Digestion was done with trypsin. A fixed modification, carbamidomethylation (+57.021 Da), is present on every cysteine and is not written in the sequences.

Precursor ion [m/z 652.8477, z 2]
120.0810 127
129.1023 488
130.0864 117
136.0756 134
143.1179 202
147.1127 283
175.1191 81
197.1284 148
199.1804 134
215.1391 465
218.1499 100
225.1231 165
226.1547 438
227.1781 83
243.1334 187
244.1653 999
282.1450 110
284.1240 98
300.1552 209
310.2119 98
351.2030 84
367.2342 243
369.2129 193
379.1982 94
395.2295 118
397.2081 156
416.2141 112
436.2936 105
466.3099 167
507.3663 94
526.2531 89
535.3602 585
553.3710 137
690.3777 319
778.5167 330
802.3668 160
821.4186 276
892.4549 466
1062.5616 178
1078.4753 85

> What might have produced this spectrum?
EIGIAMGSGTAVAK
Est. probability: 0.99

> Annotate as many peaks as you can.
129.1023 is y1-H2O, 130.0864 is y1-NH3, 147.1127 is y1, 215.1391 is a2, 218.1499 is y2, 225.1231 is b2-H2O, 243.1334 is b2, 282.1450 is b3-H2O, 300.1552 is b3, 395.2295 is b4-H2O, 690.3777 is y8, 821.4186 is y9, 892.4549 is y10, 1062.5616 is y12

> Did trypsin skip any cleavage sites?
No.

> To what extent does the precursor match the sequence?
Calc. m/z 652.8476, error +0.2 ppm.